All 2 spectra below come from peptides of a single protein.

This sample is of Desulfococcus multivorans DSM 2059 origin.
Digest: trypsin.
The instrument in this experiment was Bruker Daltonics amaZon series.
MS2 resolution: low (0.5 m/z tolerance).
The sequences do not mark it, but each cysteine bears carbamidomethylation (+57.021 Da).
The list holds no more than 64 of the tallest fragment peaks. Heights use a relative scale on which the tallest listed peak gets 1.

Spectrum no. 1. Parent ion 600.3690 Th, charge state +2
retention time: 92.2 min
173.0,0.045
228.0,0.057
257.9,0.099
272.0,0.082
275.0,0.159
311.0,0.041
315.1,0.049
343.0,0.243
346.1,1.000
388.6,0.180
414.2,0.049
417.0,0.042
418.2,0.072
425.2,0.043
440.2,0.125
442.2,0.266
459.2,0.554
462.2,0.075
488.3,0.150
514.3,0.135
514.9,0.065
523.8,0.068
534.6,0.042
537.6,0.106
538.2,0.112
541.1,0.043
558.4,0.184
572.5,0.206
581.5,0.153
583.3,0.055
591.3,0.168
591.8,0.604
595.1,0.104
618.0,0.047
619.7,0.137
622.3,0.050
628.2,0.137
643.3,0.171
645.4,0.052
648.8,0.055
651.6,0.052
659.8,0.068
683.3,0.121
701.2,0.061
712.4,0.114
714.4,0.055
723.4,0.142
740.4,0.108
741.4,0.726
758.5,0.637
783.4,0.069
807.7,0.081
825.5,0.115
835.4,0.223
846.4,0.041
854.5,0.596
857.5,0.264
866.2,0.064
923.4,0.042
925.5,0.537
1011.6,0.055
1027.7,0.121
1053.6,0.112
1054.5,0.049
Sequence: TAVAVDAILAQK - 0.99
Peak labels: y2 +QK 275.0 | y3 +A 346.1 | y4 +L 459.2 | y5 +I 572.5 | y6 +A 643.3 | y7 +D 758.5 | y8 +V 857.5 | y10 +VA 1027.7 | y10++ 514.3 | b2 +TA 173.0 | b3 +V 272.0 | b4 +A 343.0 | b5 +V 442.2 | b7 +DA 628.2 | b8 +I 741.4 | b9 +L 854.5 | b10 +A 925.5 | b11 +Q 1053.6 | y7-H2O 740.4 | b8-H2O 723.4 | a4 315.1 | a5 414.2 | parent-H2O++ 591.8 | b11 isotope 1054.5

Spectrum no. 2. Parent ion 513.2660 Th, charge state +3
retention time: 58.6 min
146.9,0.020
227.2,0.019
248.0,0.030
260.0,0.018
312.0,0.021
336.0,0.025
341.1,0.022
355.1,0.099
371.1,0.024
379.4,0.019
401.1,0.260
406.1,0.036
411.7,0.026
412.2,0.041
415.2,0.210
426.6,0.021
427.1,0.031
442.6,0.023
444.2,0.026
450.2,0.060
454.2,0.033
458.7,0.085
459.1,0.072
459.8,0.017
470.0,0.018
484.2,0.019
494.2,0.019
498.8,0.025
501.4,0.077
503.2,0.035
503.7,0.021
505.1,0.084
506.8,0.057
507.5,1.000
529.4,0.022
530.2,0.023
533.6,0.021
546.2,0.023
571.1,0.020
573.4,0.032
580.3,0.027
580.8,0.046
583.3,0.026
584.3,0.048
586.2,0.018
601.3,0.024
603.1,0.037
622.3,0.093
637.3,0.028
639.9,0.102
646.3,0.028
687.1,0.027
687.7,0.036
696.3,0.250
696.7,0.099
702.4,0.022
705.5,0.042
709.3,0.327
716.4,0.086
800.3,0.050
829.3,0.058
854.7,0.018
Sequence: KEITEDLSNEMTK - 0.99
Peak labels: y5 622.3 | y6 +S 709.3 | y6++ 355.1 | y7++ +L 411.7 | y12++ 705.5 | b3 +KEI 371.1 | b5 +TE 601.3 | b6 +D 716.4 | b7 +L 829.3 | b7++ 415.2 | b8++ +S 458.7 | b10++ +NE 580.3 | b4-H2O 454.2 | b5-H2O 583.3 | b12++ or y12-H2O++ 696.3 | parent-H2O+++ 507.5

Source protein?
ATP synthase subunit alpha (atpA, S7UXU7).

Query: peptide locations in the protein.
TAVAVDAILAQK (176-187), KEITEDLSNEMTK (479-491).

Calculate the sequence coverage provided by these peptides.
5% of the protein: 25 of 505 residues.